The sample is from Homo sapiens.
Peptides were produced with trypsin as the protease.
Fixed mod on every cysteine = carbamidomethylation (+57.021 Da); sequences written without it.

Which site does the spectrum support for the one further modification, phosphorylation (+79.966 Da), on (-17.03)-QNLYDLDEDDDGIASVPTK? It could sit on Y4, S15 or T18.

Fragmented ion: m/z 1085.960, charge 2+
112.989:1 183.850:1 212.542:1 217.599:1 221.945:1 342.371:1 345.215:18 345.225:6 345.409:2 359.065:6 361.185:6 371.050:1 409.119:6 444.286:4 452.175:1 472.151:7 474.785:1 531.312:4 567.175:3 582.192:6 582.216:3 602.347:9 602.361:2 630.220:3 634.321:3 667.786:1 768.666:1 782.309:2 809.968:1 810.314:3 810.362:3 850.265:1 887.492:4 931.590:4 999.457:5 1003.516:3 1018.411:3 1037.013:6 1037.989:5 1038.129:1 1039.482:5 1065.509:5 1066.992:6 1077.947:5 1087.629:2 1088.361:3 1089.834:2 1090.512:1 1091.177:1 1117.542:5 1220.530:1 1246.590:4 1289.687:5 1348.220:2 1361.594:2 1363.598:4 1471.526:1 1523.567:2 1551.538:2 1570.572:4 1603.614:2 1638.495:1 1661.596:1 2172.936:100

Modification site Y4, peptide (-17.03)-QNLY(+79.97)DLDEDDDGIASVPTK. Supporting ion data: b4 at 582.192, y6 at 602.347 and y11 at 1117.542. Fit: Y4, not S15. y3 at 345.215, b4 at 582.192 and y6 at 602.347 can be matched with the modification on Y4, but not with it on T18.

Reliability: almost certain, 99%
Annotation:
mz,ion
345.215,y3
602.347,y6
472.151,internal-LY(+79.97)D
582.192,b4
1117.542,y11
887.492,y9
1246.590,y12
531.312,y5
444.286,y4
810.314,b6
1361.594,y13
1551.538,b13-H2O